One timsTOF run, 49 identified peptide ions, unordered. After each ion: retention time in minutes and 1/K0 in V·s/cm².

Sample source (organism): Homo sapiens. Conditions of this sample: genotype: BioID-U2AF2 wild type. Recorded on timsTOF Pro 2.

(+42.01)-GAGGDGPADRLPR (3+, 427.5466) RT 40.5 min; 1/K0 = 0.798
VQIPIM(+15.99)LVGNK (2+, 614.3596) RT 69.9 min; 1/K0 = 0.940
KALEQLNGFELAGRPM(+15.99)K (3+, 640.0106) RT 54.8 min; 1/K0 = 0.942
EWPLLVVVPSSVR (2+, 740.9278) RT 93.9 min; 1/K0 = 1.037
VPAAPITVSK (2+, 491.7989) RT 45.0 min; 1/K0 = 0.840
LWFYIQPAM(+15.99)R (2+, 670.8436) RT 78.7 min; 1/K0 = 0.952
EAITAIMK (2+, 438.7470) RT 51.5 min; 1/K0 = 0.810
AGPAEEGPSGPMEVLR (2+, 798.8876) RT 60.4 min; 1/K0 = 1.048
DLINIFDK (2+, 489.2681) RT 80.2 min; 1/K0 = 0.847
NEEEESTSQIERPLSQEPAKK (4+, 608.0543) RT 39.7 min; 1/K0 = 0.911
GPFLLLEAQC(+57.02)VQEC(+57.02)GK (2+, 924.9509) RT 79.5 min; 1/K0 = 1.151
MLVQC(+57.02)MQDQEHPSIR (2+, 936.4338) RT 51.5 min; 1/K0 = 1.163
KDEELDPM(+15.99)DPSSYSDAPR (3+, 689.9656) RT 48.2 min; 1/K0 = 0.931
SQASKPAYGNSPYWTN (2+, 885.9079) RT 50.0 min; 1/K0 = 1.090
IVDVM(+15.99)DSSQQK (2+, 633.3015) RT 32.7 min; 1/K0 = 0.956
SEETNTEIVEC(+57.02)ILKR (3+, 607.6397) RT 68.1 min; 1/K0 = 0.871
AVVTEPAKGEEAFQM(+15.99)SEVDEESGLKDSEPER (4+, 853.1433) RT 57.8 min; 1/K0 = 1.085
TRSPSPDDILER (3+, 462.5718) RT 46.8 min; 1/K0 = 0.766
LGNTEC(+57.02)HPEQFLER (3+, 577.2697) RT 50.2 min; 1/K0 = 0.899
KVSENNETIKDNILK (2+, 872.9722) RT 37.6 min; 1/K0 = 1.124
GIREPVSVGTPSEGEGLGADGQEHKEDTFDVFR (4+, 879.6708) RT 67.2 min; 1/K0 = 1.088
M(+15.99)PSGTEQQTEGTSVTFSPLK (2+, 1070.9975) RT 59.4 min; 1/K0 = 1.256
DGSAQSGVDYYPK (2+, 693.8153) RT 42.8 min; 1/K0 = 0.993
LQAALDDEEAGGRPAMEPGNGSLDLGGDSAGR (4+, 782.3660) RT 65.8 min; 1/K0 = 1.067
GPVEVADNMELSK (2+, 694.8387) RT 56.6 min; 1/K0 = 1.008
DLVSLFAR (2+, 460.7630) RT 80.2 min; 1/K0 = 0.824
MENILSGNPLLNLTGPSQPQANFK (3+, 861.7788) RT 94.5 min; 1/K0 = 0.981
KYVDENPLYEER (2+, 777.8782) RT 45.8 min; 1/K0 = 1.072
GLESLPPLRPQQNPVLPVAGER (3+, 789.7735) RT 75.8 min; 1/K0 = 0.941
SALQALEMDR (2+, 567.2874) RT 58.0 min; 1/K0 = 0.907
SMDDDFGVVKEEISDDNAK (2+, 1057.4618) RT 66.6 min; 1/K0 = 1.210
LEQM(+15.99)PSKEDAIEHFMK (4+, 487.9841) RT 51.2 min; 1/K0 = 0.831
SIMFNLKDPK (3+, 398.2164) RT 56.3 min; 1/K0 = 0.777
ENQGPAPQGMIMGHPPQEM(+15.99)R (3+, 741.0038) RT 49.3 min; 1/K0 = 0.930
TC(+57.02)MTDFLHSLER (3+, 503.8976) RT 75.9 min; 1/K0 = 0.821
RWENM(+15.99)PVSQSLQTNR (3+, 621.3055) RT 40.1 min; 1/K0 = 0.851
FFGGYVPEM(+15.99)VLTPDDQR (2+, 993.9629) RT 79.6 min; 1/K0 = 1.168
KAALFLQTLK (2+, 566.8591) RT 56.8 min; 1/K0 = 0.925
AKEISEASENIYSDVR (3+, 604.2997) RT 49.7 min; 1/K0 = 0.905
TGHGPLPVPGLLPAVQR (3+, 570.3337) RT 72.4 min; 1/K0 = 0.885
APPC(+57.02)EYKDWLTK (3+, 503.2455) RT 54.6 min; 1/K0 = 0.805
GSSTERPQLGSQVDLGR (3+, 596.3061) RT 45.3 min; 1/K0 = 0.855
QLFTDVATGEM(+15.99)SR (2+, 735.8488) RT 56.2 min; 1/K0 = 1.029
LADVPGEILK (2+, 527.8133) RT 61.8 min; 1/K0 = 0.894
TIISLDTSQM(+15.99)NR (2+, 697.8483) RT 53.5 min; 1/K0 = 1.004
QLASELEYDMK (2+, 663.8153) RT 59.1 min; 1/K0 = 1.001
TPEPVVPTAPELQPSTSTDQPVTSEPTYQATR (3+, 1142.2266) RT 73.2 min; 1/K0 = 1.174
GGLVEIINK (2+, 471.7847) RT 57.3 min; 1/K0 = 0.831
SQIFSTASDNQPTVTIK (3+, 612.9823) RT 61.2 min; 1/K0 = 0.895